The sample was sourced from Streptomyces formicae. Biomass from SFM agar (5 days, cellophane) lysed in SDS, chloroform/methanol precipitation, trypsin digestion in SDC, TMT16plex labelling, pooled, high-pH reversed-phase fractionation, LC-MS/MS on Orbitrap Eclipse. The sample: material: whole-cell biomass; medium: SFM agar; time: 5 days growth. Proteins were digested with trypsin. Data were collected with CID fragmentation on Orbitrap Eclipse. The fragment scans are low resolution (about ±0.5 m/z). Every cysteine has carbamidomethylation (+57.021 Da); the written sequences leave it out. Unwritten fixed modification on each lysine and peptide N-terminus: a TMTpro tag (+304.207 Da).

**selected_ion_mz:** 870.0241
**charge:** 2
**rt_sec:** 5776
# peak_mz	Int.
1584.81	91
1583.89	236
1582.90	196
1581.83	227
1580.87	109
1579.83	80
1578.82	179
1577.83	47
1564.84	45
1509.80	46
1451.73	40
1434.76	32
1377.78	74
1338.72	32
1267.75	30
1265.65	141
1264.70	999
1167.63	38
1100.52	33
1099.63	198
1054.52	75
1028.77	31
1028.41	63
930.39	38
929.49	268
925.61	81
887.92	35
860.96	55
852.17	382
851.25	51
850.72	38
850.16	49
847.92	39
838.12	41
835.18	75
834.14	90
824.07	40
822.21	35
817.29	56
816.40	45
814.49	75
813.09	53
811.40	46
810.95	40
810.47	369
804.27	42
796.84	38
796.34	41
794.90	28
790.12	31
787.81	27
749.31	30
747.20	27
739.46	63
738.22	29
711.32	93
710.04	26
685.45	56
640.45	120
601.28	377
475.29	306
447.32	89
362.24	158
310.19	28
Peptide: GLPLEDVAPAALLR (0.99)
Monoisotopic mass: 1738.0314 Da
Bond coverage: 12 of 13
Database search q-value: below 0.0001
Species: Streptomyces formicae
Observed mass: 1738.034 Da
Order not shown by the fragments: P9-A10
Annotation: b1 (362.24) | a2 (447.32) | b2 (475.29) | y6 (640.45) | b4 (685.45) | y7 (711.32) | y8 (810.47) | b5 (814.49) | precursor-18^2+ (860.96) | y9 (925.61) | b6 (929.49) | b6 iso1 (930.39) | y10 (1054.52) | b8 (1099.63) | b8 iso1 (1100.52) | y11 (1167.63) | y12 (1264.70) | y12 iso1 (1265.65) | b10 (1267.75) | b11 (1338.72) | y13 (1377.78) | b12-17 (1434.76) | b12 (1451.73) | b13 (1564.84)